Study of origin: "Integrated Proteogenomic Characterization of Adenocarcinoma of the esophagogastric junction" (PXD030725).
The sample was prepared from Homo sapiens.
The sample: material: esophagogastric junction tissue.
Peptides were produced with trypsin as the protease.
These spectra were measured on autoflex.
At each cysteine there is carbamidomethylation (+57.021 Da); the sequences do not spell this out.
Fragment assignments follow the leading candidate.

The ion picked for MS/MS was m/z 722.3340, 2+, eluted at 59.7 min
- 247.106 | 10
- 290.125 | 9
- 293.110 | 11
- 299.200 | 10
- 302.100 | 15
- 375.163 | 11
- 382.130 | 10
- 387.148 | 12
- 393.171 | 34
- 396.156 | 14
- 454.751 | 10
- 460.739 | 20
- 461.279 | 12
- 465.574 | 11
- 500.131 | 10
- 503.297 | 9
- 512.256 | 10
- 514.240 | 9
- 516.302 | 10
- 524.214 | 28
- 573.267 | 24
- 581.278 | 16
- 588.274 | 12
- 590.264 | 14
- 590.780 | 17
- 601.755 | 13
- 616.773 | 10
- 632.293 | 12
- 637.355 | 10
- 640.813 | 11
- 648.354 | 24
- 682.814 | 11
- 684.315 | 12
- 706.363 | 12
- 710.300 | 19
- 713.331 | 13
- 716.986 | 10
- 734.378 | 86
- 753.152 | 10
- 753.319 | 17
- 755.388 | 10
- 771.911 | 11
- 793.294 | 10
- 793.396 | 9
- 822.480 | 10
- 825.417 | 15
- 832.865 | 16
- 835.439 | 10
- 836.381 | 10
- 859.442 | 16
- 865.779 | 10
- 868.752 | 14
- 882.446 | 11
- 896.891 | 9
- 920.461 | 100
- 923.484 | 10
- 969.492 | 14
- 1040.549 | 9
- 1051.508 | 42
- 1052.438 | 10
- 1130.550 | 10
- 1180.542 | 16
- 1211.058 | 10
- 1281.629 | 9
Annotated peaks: b2-H2O (247.106), b3-H2O (375.163), b3 (393.171), y7²⁺ (460.739), y4 (461.279), b4 (524.214), y9-H2O²⁺ (581.278), y10-NH3²⁺ (632.293), y10²⁺ (640.813), b5 (710.300), parent-H2O²⁺ (713.331), y6 (734.378), y7 (920.461), y8 (1051.508), b8-H2O (1052.438)
Candidates, best first: {"YTQMWSWSNIK": 0.99}
Mass error: -8.2 ppm
Matched intensity: 42%
Bonds covered: 5 of 10
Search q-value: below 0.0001
Species: Homo sapiens
Precursor neutral mass: 1442.653 Da
Residues the ladder does not order: T2-Q3, S6-W7, S8-K11